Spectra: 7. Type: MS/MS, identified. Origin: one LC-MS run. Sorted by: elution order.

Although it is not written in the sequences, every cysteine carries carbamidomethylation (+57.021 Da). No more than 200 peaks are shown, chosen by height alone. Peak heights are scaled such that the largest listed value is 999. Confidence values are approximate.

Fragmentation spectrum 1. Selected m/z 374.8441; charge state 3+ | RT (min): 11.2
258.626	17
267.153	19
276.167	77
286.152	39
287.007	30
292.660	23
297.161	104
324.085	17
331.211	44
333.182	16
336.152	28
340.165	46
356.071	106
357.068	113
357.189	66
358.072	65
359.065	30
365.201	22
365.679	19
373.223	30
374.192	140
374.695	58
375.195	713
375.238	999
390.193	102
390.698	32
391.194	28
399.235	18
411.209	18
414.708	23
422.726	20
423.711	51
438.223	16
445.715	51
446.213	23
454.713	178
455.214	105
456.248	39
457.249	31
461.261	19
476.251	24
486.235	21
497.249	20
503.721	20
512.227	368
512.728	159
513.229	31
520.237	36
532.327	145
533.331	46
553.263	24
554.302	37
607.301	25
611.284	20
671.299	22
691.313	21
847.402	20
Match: VDEADDFRR
Est. probability: 99%
Modifications: none | Elemental formula: C46H71N15O18 | Protein's organism: Myxococcus xanthus | Precursor neutral mass: 1121.510 Da | Order not fixed by the main ion series: A4-D5, D6-R9
Matched peaks: {"512.227": "y8++", "454.713": "y7++", "512.728": "y8++ iso1", "455.214": "y7++ iso1", "297.161": "y4++", "390.193": "y6++", "445.715": "y7-H2O++", "390.698": "y6++ iso1", "513.229": "y8++ iso2", "446.213": "y7-H2O++ iso1", "691.313": "y5-NH3+", "503.721": "y8-NH3++", "461.261": "y3-NH3+"}

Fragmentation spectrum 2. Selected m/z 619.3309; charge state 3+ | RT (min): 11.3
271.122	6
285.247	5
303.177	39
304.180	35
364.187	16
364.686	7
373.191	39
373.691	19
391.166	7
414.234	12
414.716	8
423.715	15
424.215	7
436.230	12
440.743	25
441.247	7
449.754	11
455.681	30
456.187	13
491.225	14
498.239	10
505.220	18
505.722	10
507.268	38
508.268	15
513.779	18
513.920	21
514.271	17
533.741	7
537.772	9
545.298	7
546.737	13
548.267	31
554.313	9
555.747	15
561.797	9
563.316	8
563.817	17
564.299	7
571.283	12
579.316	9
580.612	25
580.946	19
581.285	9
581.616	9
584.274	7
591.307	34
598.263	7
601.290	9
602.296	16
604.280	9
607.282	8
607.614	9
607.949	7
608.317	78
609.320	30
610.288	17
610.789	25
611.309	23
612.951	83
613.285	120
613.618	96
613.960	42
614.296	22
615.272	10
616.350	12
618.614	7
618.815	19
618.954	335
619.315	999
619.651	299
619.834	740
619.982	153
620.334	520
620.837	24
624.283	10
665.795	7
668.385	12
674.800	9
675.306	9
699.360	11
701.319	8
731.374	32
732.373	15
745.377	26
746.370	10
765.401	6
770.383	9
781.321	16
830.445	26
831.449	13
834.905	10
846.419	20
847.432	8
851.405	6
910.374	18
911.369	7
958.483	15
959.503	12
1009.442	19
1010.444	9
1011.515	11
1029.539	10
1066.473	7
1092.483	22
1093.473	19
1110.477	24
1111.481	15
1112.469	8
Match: MRKPADKAQVDAELQR
Est. probability: 99%
Modifications: none | Elemental formula: C77H134N26O25S | Protein's organism: Myxococcus xanthus | Precursor neutral mass: 1854.971 Da | Order not fixed by the main ion series: M1-D6, E13-L14, Q15-R16
Matched peaks: {"303.177": "y2+", "731.374": "y6+", "830.445": "y7+", "440.743": "b8-H2O++", "513.779": "b9++", "732.373": "y6+ iso1", "958.483": "y8+", "831.449": "y7+ iso1", "616.350": "y5+", "414.234": "b7++", "449.754": "b8++", "699.360": "b6+", "1011.515": "y9-H2O+", "1029.539": "y9+", "579.316": "y10++", "554.313": "b10-H2O++", "563.316": "b10++", "545.298": "y4+", "441.247": "b8-H2O++ iso1", "271.122": "b2-NH3+"}
Likely co-fragmented peptide: DAEHRGDEVTHTAFNR, 3+, precursor 618.95. Ions: y3+ 436.230, y4+ 507.268, y5+ 608.317, y6+ 745.377, b7+ 781.321, y7+ 846.419, b8+ 910.374, b9+ 1009.442

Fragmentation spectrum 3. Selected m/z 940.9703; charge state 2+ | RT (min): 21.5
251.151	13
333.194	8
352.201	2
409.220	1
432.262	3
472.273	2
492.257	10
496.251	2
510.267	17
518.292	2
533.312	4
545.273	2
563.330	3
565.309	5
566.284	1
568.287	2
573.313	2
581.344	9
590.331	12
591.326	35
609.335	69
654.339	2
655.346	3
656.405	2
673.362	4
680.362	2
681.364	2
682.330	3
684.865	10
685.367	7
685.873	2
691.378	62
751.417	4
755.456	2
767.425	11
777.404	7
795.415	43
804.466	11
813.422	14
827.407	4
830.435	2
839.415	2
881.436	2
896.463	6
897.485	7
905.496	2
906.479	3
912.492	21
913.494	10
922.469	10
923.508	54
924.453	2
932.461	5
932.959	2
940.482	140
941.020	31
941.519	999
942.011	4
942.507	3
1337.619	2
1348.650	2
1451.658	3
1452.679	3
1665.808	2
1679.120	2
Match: SKTINGNDAVEAYTELR
Est. probability: 90%
Modifications: none | Elemental formula: C79H129N23O30 | Protein's organism: Myxococcus xanthus | Precursor neutral mass: 1879.926 Da | Order not fixed by the main ion series: S1-K2, T3-I4, G6-V10, E11-A12, T14-R17
Matched peaks: {"932.461": "parent-NH3++", "682.330": "b13++", "1451.658": "y13+", "1337.619": "y12+", "681.364": "y5+", "1665.808": "y15+", "881.436": "y7+", "932.959": "parent-NH3++ iso1", "518.292": "y4+"}

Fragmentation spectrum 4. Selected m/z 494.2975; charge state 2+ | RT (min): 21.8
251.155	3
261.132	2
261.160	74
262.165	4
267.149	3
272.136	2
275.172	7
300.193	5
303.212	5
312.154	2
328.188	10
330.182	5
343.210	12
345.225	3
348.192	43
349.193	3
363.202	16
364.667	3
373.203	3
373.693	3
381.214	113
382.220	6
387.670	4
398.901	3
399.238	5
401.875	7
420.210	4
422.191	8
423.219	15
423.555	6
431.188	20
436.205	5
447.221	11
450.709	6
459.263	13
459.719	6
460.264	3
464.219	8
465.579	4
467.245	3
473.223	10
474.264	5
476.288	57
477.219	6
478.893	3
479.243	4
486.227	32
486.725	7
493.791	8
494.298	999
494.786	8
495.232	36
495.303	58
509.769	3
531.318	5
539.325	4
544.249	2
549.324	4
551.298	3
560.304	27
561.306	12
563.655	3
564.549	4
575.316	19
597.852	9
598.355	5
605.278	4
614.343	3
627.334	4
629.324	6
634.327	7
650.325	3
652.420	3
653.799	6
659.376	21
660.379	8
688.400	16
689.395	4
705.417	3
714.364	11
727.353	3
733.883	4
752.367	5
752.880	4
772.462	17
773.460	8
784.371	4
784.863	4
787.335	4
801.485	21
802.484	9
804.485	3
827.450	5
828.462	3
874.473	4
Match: SVLITEVAR
Est. probability: 90%
Modifications: none | Elemental formula: C43H78N12O14 | Protein's organism: Myxococcus xanthus | Precursor neutral mass: 986.580 Da | Order not fixed by the main ion series: S1-V2, V7-R9
Matched peaks: {"494.298": "parent++", "801.485": "y7+", "575.316": "y5+", "688.400": "y6+", "802.484": "y7+ iso1", "474.264": "y4+", "300.193": "b3+", "345.225": "y3+"}
Likely co-fragmented peptide: DVLVIGDGAK, 2+, precursor 493.78. Ions: y3+ 275.172, b3+ 328.188, y5+ 447.221, y6+ 560.304, y7+ 659.376, y8+ 772.462

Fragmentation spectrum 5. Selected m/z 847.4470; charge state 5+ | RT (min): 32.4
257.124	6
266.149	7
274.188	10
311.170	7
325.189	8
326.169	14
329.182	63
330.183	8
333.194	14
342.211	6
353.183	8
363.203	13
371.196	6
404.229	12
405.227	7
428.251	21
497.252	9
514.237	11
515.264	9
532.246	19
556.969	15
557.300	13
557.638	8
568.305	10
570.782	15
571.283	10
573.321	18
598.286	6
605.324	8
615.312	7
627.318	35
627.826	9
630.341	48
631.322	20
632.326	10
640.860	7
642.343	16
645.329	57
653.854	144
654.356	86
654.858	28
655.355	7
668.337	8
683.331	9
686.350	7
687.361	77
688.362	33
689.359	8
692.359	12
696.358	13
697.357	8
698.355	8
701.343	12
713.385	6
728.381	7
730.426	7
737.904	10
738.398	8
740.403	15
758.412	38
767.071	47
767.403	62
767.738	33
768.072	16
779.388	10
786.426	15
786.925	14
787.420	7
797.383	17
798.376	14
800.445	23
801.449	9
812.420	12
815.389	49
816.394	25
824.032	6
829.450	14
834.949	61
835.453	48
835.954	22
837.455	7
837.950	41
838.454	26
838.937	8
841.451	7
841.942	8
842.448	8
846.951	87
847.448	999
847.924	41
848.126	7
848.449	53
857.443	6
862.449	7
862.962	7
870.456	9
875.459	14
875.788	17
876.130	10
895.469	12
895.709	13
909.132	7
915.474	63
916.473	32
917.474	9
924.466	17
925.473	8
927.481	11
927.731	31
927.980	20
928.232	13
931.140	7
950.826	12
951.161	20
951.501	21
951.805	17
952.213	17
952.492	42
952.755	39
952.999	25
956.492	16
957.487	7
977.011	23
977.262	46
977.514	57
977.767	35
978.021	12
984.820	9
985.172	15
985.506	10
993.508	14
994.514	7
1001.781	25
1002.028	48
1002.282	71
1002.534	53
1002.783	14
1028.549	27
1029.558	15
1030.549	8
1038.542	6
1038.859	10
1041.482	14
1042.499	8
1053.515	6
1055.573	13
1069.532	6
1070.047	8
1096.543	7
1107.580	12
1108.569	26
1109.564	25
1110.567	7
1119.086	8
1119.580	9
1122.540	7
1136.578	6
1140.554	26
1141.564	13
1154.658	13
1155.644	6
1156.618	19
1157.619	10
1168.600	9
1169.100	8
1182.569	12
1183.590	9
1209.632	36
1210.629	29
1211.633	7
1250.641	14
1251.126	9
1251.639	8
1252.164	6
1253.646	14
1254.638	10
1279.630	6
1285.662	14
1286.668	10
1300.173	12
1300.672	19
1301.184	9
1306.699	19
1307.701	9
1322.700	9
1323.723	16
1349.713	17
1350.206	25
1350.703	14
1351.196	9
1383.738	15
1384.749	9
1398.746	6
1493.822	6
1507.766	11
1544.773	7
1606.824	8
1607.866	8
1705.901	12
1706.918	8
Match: TQVVVETLERLDPEPLDPKEFEPPPAPPAAEAKPAPETK
Est. probability: 90%
Modifications: none | Elemental formula: C191H302N46O62 | Protein's organism: Myxococcus xanthus | Precursor neutral mass: 4232.199 Da | Order not fixed by the main ion series: T1-V3, V5-R10, L11-D12, P13-E14, P15-D17, P18-E22, P25-A26, P28-K33, P34-K39
Matched peaks: {"847.448": "parent^5", "653.854": "y13++", "654.356": "y13++ iso1", "329.182": "b3+", "767.403": "y22+++ iso1", "834.949": "y17++", "835.453": "y17++ iso1", "767.071": "y22+++", "767.738": "y22+++ iso2", "654.858": "y13++ iso2", "835.954": "y17++ iso2", "428.251": "b4+", "951.501": "y27+++ iso2", "951.161": "y27+++ iso1", "1306.699": "y13+", "875.788": "y25+++ iso1", "768.072": "y22+++ iso3", "642.343": "y6+", "556.969": "y17+++", "1383.738": "b12+", "786.426": "y16++", "326.169": "internal LDP", "875.459": "y25+++", "786.925": "y16++ iso1", "557.300": "y17+++ iso1", "363.203": "internal PPPA", "950.826": "y27+++", "737.904": "y15++", "876.130": "y25+++ iso2", "1384.749": "b12+ iso1", "1307.701": "y13+ iso1", "605.324": "y12++", "330.183": "b3+ iso1", "557.638": "y17+++ iso2", "266.149": "internal PPA", "311.170": "b3-H2O+", "655.355": "y13++ iso3", "787.420": "y16++ iso2", "1136.578": "b20-NH3++", "1155.644": "b10+"}
Likely co-fragmented peptide: QTVASGAAEPEVIEQIDIGGPAMVR, 3+, precursor 846.77. Ions: y2+ 274.188, y3+ 405.227, y5+ 573.321, b7+ 615.312, y6+ 630.341, b8+ 686.350, y7+ 687.361, y8+ 800.445, b9+ 815.389, y9+ 915.474, y10+ 1028.549, b11+ 1041.482, b12+ 1140.554, y11+ 1156.618, y12+ 1285.662, y13+ 1398.746

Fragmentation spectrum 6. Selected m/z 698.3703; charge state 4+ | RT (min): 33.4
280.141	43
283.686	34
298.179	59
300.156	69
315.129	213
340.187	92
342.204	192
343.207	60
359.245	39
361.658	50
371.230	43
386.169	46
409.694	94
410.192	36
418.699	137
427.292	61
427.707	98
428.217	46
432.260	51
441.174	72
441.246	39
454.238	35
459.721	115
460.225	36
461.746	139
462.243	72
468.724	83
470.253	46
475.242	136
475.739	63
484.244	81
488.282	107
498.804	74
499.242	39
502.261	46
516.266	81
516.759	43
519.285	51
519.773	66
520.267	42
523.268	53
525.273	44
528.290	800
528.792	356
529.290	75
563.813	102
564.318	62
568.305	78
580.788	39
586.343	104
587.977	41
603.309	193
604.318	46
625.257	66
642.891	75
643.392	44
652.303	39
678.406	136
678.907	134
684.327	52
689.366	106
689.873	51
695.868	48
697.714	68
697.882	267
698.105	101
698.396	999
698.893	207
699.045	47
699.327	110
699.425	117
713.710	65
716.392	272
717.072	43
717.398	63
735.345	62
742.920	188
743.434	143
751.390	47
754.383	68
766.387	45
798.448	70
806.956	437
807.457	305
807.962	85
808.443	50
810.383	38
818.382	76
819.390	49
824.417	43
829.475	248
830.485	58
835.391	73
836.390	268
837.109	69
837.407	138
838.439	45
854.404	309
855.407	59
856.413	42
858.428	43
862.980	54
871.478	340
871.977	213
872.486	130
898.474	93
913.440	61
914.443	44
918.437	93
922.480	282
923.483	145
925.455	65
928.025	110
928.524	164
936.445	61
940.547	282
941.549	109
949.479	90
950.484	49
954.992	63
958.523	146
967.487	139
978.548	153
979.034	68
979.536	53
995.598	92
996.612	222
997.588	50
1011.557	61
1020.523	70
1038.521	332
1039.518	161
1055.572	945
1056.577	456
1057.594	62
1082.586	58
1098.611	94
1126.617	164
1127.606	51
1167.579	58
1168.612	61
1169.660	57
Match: SSHEPSPLTLEQEALLREELVSLGR
Est. probability: 99%
Modifications: none | Elemental formula: C120H200N34O42 | Protein's organism: Myxococcus xanthus | Precursor neutral mass: 2789.452 Da | Order not fixed by the main ion series: S1-E4, P5-S6, L16-V21, S22-R25
Matched peaks: {"806.956": "y14++", "871.478": "y15++", "807.457": "y14++ iso1", "871.977": "y15++ iso1", "342.204": "internal ELV", "742.920": "y13++", "928.524": "y16++ iso1", "978.548": "y17++", "678.406": "y12++", "678.907": "y12++ iso1", "872.486": "y15++ iso2", "459.721": "b9-H2O++", "928.025": "y16++", "586.343": "y10++", "918.437": "b9-H2O+", "807.962": "y14++ iso2", "468.724": "b9++", "516.266": "b10-H2O++", "642.891": "y11++", "835.391": "b8+", "441.174": "b4+", "798.448": "y14-NH3++", "625.257": "b6+", "936.445": "b9+", "343.207": "internal ELV iso1", "298.179": "internal SPL", "862.980": "y15-NH3++", "432.260": "y4+", "361.658": "b7++", "525.273": "b10++", "643.392": "y11++ iso1", "858.428": "b16-NH3++", "580.788": "b11-H2O++", "460.225": "b9-H2O++ iso1"}
Likely co-fragmented peptide: AGDAALFDTFLQK, 2+, precursor 698.86. Ions: b4+ 315.129, b5+ 386.169, y7+ 898.474, y8+ 1011.557, y9+ 1082.586

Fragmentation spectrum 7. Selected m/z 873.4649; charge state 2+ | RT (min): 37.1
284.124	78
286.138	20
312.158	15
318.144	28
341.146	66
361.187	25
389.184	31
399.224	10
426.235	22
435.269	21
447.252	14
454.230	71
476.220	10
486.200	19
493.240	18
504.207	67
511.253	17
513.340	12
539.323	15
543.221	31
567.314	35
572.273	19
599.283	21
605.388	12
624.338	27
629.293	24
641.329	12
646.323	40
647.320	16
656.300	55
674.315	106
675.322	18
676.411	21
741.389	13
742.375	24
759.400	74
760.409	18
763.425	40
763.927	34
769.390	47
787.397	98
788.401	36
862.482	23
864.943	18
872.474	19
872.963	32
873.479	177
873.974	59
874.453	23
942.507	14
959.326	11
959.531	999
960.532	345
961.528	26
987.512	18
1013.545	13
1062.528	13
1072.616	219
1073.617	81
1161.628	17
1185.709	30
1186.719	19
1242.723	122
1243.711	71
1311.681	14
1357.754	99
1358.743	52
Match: YGPADGLIPGEAAVFLR
Est. probability: 99%
Modifications: none | Elemental formula: C81H124N20O23 | Protein's organism: Myxococcus xanthus | Precursor neutral mass: 1744.915 Da | Order not fixed by the main ion series: Y1-G2, G10-E11, A13-V14, F15-R17
Matched peaks: {"959.531": "y9+", "960.532": "y9+ iso1", "1072.616": "y10+", "1242.723": "y12+", "674.315": "b7+", "1357.754": "y13+", "787.397": "b8+", "1073.617": "y10+ iso1", "284.124": "internal PAD", "759.400": "a8+", "454.230": "internal PADGL", "504.207": "b5+", "341.146": "internal GPAD", "656.300": "b7-H2O+", "769.390": "b8-H2O+", "646.323": "a7+", "763.425": "y15++", "788.401": "b8+ iso1", "567.314": "internal PADGLI", "763.927": "y15++ iso1", "543.221": "b6-H2O+", "389.184": "b4+", "1185.709": "y11+", "318.144": "b3+", "961.528": "y9+ iso2", "361.187": "a4+", "862.482": "y8+", "435.269": "y3+", "676.411": "y6+", "286.138": "internal DGL", "1186.719": "y11+ iso1", "486.200": "b5-H2O+", "864.943": "parent-NH3++", "760.409": "a8+ iso1", "675.322": "b7+ iso1", "1311.681": "b14+", "942.507": "y9-NH3+", "605.388": "y5+", "399.224": "internal DGLI"}

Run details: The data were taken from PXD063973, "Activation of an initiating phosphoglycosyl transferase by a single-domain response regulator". The material is from Myxococcus xanthus DK 1622. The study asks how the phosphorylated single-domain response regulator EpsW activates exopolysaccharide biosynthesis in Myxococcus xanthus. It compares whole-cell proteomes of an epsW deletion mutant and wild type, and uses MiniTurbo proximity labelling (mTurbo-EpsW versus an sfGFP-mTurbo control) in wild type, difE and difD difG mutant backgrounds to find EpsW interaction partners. Proteolytic enzyme: trypsin. Which instrument and fragmentation? Orbitrap Exploris 480 and HCD.